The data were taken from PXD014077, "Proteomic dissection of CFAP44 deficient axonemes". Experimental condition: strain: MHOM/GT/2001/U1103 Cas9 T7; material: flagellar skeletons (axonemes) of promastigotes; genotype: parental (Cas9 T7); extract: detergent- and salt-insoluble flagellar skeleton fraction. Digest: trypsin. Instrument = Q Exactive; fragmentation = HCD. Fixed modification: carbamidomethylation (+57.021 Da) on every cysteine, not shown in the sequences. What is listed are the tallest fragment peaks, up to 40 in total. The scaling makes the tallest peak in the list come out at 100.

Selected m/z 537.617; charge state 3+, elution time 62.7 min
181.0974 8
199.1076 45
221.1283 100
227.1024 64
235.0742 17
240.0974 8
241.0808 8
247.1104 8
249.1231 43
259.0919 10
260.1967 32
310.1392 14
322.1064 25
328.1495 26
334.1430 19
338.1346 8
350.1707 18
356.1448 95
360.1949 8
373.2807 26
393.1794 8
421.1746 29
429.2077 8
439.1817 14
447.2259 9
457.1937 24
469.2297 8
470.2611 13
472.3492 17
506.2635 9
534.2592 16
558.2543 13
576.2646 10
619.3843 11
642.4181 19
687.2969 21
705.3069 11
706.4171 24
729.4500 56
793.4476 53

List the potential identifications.
TFTPEEISSM[Oxidation]VLLK - 0.99

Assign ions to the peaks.
m/z 181.0974: int. TP-H2O
m/z 199.1076: int. TP
m/z 221.1283: a2+
m/z 227.1024: int. PE
m/z 235.0742: int. SM[Oxidation]
m/z 241.0808: int. EE-H2O
m/z 247.1104: int. M[Oxidation]V
m/z 249.1231: b2+
m/z 259.0919: int. EE
m/z 260.1967: y2+
m/z 310.1392: int. TPE-H2O
m/z 322.1064: int. SSM[Oxidation]
m/z 328.1495: int. TPE
m/z 334.1430: int. SM[Oxidation]V
m/z 338.1346: int. PEE-H2O
m/z 350.1707: b3+
m/z 356.1448: int. PEE
m/z 360.1949: int. M[Oxidation]VL
m/z 373.2807: y3+
m/z 421.1746: int. SSM[Oxidation]V
m/z 447.2259: b4+
m/z 457.1937: int. TPEE
m/z 469.2297: int. PEEI
m/z 472.3492: y4+
m/z 558.2543: b5-H2O+
m/z 576.2646: b5+
m/z 619.3843: y5+
m/z 642.4181: y6-CH4SO+
m/z 687.2969: b6-H2O+
m/z 705.3069: b6+
m/z 706.4171: y6+
m/z 729.4500: y7-CH4SO+
m/z 793.4476: y7+

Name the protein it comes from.
Heat shock 70 kDa protein (LMXM_28_2770, E9B099), residues 114 to 127.

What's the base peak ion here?
What appears at m/z 221.1283 is a2+, namely the first 2 residues (TF), charge 1+, minus CO.

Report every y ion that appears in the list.
y2, y3, y4, y5, y6 and y7.

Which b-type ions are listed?
b2, b3, b4, b5 and b6.